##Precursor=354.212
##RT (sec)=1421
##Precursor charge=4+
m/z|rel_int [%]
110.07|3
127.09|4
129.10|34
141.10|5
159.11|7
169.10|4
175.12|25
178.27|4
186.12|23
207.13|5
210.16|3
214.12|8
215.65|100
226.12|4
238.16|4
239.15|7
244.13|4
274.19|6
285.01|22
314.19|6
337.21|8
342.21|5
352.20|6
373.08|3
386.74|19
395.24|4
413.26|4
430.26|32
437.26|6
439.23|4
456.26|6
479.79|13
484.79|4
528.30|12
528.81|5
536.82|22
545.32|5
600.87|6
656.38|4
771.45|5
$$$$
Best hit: NVKNVSVKDVRR - 99%
Mods: none; Elemental formula: C59H108N22O18; Monoisotopic mass: 1412.8212 Da; Explained intensity: 66%; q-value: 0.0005; Protein: Elongation factor 1-alpha 1 (EEF1A1, P68104); Protein's organism: Homo sapiens; Stretches of unproven order: N1-V2, V10-R11
Peak labels: {"y1": 175.12, "a2": 186.12, "y3-NH3++": 207.13, "b2": 214.12, "y3++": 215.65, "int. KD": 244.13, "y2-NH3": 314.19, "y5++": 337.21, "b3": 342.21, "y6++": 386.74, "y3-NH3": 413.26, "y7++": 430.26, "b4-NH3": 439.23, "b4": 456.26, "y8++": 479.79, "y9++": 536.82, "y4": 545.32, "y10++": 600.87, "y5-NH3": 656.38}

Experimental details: Sampled organism(s): Homo sapiens. Sample conditions: clinical group: acute myeloid leukemia; extract: HLA-bound peptides (immunoprecipitation). The samples were not digested with a protease. Fragmentation method: HCD.